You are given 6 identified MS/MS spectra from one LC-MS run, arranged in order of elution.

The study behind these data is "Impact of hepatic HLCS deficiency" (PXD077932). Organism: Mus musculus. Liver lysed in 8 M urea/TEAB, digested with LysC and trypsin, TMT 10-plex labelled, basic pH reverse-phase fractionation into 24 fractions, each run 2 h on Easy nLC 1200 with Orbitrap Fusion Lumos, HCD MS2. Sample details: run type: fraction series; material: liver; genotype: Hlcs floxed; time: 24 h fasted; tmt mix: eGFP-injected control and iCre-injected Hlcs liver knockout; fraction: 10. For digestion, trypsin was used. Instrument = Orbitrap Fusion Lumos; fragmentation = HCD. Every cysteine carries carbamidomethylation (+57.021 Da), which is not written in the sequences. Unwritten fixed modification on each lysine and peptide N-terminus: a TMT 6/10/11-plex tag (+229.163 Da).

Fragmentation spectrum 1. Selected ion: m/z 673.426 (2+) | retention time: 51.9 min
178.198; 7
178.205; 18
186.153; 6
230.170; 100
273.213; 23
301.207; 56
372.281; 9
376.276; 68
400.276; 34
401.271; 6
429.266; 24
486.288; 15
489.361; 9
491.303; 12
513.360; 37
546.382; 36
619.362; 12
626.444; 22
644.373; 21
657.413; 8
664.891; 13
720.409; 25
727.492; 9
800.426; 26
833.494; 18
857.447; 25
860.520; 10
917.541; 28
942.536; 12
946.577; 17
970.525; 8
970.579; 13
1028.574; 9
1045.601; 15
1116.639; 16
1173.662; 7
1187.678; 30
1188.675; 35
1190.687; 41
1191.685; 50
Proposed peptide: AVLLTQDK
ID confidence: 99%
Observed mass: 1344.837 Da
Peaks accounted for:
ion	m/z
whole tag	230.170
a1	273.213
b1	301.207
a2	372.281
y1	376.276
b2	400.276
y2	491.303
b3	513.360
y3	619.362
b4	626.444
y4	720.409
b5	727.492
y5	833.494
y6	946.577
b7	970.579
Likely also present: AQGWQGLK (2+), giving b2 429.266, b3 486.288, y2 489.361, y3 546.382, b5 800.426, b6 857.447, y5 860.520, y6 917.541, b7 970.525, y7 1045.601

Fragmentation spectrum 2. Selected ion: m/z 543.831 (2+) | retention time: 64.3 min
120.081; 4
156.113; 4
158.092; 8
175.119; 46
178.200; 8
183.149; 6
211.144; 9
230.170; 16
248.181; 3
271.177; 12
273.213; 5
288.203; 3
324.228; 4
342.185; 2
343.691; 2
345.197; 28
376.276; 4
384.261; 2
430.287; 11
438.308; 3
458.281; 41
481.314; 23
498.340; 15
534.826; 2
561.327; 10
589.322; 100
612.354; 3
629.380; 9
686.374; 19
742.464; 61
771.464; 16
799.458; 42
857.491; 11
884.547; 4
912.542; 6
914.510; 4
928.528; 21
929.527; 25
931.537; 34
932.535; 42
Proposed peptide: DLMPLLR
ID confidence: 99%
Observed mass: 1085.647 Da
Peaks accounted for:
ion	m/z
y1-NH3	158.092
y1	175.119
internal PL-CO	183.149
internal PL	211.144
whole tag	230.170
y2-NH3	271.177
y2	288.203
internal PLL	324.228
internal LMP	342.185
b1	345.197
y3-NH3	384.261
a2	430.287
b2	458.281
y4-NH3	481.314
y4	498.340
precursor-H2O++	534.826
a3	561.327
b3	589.322
y5-NH3	612.354
y5	629.380
b4	686.374
y6	742.464
a5	771.464
b5	799.458
a6	884.547
b6	912.542

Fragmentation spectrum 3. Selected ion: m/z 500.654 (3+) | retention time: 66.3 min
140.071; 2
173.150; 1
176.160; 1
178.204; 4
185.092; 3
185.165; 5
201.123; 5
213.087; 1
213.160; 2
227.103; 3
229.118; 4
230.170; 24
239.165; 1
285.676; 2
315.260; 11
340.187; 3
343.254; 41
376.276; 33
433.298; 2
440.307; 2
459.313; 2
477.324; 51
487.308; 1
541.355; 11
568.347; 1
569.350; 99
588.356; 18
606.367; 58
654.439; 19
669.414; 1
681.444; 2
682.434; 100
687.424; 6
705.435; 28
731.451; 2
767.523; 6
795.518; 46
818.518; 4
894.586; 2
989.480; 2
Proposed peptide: LPEILVETK
ID confidence: 99%
Observed mass: 1498.940 Da
Peaks accounted for:
ion	m/z
internal LV-CO	185.165
internal VE-CO	201.123
internal LV	213.160
internal PE	227.103
internal VE	229.118
whole tag	230.170
y2++	239.165
a1	315.260
internal PEI	340.187
b1	343.254
y1	376.276
b2	440.307
y2-H2O	459.313
y2	477.324
a3	541.355
b3	569.350
y3-H2O	588.356
y3	606.367
a4	654.439
b4	682.434
y4-H2O	687.424
y4	705.435
a5	767.523
b5	795.518
y5	818.518
b6	894.586

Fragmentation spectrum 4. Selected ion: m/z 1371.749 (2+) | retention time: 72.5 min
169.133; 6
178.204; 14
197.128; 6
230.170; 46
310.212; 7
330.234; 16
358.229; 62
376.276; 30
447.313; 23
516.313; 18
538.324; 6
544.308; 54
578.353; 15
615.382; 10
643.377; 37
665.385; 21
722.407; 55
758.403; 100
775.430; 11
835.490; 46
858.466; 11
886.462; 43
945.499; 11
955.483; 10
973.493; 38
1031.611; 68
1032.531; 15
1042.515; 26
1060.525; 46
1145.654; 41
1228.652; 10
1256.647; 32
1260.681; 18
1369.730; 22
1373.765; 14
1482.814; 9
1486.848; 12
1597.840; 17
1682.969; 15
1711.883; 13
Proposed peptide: QWVDQSSPVLLDNPVLGSMAK
ID confidence: 99%
Observed mass: 2741.483 Da
Peaks accounted for:
ion	m/z
internal PV-CO	169.133
internal PV	197.128
whole tag	230.170
internal PVL	310.212
a1	330.234
b1	358.229
y1	376.276
y2	447.313
a2	516.313
internal PVLLD	538.324
b2	544.308
y3	578.353
a3	615.382
b3	643.377
y4	665.385
y5	722.407
b4	758.403
y6	835.490
a5	858.466
b5	886.462
a6	945.499
b6-H2O	955.483
b6	973.493
y8	1031.611
a7	1032.531
b7-H2O	1042.515
b7	1060.525
y9	1145.654
a9	1228.652
b9	1256.647
y10	1260.681
b10	1369.730
y11	1373.765
b11	1482.814
y12	1486.848
b12	1597.840
y14	1682.969
b13	1711.883

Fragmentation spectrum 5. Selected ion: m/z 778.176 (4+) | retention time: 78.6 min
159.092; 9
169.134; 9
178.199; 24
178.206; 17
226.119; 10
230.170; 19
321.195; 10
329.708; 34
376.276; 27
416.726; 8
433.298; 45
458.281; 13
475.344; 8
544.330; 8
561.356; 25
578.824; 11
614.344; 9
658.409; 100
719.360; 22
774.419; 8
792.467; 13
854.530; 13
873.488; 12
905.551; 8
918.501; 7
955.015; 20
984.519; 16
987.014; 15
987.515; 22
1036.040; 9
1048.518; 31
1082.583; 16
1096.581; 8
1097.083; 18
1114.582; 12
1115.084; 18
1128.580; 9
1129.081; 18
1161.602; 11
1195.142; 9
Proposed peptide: IDM[Oxidation]NLTDLLGELQRDPWPVPQGK
ID confidence: 99%
Observed mass: 3108.675 Da
Peaks accounted for:
ion	m/z
imm W	159.092
internal PQ	226.119
whole tag	230.170
y4-NH3++	321.195
y4++	329.708
y1	376.276
y2	433.298
b2	458.281
y3-NH3	544.330
y3	561.356
y4	658.409
b4	719.360
y6	854.530
y14++	918.501
b7-CH4SO	984.519
b15++	987.014
b15++ M+1	987.515
b7	1048.518
b17++	1128.580
b17++ M+1	1129.081
b8	1161.602

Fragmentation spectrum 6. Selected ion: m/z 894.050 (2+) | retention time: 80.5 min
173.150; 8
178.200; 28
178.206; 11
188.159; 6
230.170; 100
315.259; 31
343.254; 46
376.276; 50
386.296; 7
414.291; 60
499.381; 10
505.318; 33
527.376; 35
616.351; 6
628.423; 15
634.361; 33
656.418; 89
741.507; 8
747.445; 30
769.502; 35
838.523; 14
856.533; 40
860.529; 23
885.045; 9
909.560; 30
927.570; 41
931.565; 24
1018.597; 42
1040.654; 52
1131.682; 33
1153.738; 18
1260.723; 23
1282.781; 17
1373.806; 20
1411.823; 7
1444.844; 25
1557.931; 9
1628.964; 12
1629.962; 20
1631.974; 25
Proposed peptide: LALELSALIEEK
ID confidence: 99%
Observed mass: 1786.085 Da
Peaks accounted for:
ion	m/z
whole tag	230.170
a1	315.259
b1	343.254
y1	376.276
a2	386.296
b2	414.291
a3	499.381
y2	505.318
b3	527.376
y3-H2O	616.351
a4	628.423
y3	634.361
b4	656.418
a5	741.507
y4	747.445
b5	769.502
b6-H2O	838.523
b6	856.533
y5	860.529
precursor-H2O++	885.045
b7-H2O	909.560
b7	927.570
y6	931.565
y7	1018.597
b8	1040.654
y8	1131.682
b9	1153.738
y9	1260.723
b10	1282.781
y10	1373.806
b11	1411.823
y11	1444.844